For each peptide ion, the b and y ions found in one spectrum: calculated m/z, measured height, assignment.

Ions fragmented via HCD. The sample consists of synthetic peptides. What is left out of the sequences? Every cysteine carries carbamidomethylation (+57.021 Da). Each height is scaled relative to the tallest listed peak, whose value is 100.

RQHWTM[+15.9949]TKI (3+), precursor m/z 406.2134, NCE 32
132.102 19.1 (y1+),
211.617 7.7 (b3++),
260.197 13.0 (y2+),
285.167 27.1 (b2+),
304.656 18.6 (b4++),
355.180 22.5 (b5++),
361.245 7.5 (y3+),
422.226 100.0 (b3+),
428.698 11.3 (b6++),
508.280 4.5 (y4+),
608.305 13.3 (b4+),
609.328 10.5 (y5+),
709.353 6.9 (b5+),
795.407 2.2 (y6+),
856.388 2.3 (b6+)

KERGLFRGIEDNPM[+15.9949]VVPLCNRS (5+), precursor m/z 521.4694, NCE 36
106.050 10.4 (y1+),
258.145 0.7 (b2+),
262.151 0.8 (y2+),
268.616 0.3 (y4++),
353.214 0.8 (b9+++),
373.684 14.4 (y6++),
376.194 2.1 (y3+),
414.246 0.3 (b3+),
423.219 0.7 (y7++),
434.570 7.8 (b11+++),
472.585 93.5 (b12+++),
504.935 7.0 (b13+++),
529.317 0.8 (b9++),
536.225 9.1 (y4+),
553.947 4.3 (b14+++),
593.838 2.5 (b10++),
649.309 5.3 (y5+),
651.352 28.7 (b11++),
708.373 100.0 (b12++),
746.361 77.8 (y6+),
830.417 11.3 (b14++),
845.430 1.7 (y7+),
879.951 0.9 (b15++),
944.498 0.9 (y8+)

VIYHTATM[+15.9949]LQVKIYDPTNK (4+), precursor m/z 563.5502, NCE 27
131.081 4.2 (y2++),
147.113 9.1 (y1+),
213.160 22.0 (b2+),
230.132 6.9 (y4++),
261.156 11.8 (y2+),
369.177 3.3 (y6++),
425.719 3.1 (y7++),
459.256 100.0 (y4+),
467.229 7.2 (b8++),
489.262 3.6 (y12+++),
489.766 5.8 (y8++),
513.282 7.6 (b4+),
522.945 2.9 (y13+++),
523.771 4.5 (b9++),
539.301 7.4 (y9++),
574.283 28.5 (y5+),
587.800 3.3 (b10++),
603.330 9.5 (y10++),
614.330 3.9 (b5+),
625.993 21.5 (y16+++),
637.334 7.5 (b11++),
680.347 93.5 (y17+++),
685.367 8.4 (b6+),
701.382 4.5 (b12++),
718.042 57.0 (y18+++),
733.390 9.1 (y12++),
737.346 28.0 (y6+),
757.924 7.7 (b13++),
783.913 8.5 (y13++),
786.414 7.0 (b7+),
819.432 10.2 (y14++),
850.430 21.3 (y7+),
869.956 39.9 (y15++),
896.969 4.4 (b15++),
933.450 9.2 (b8+),
978.525 5.7 (y8+),
1077.594 4.3 (y9+)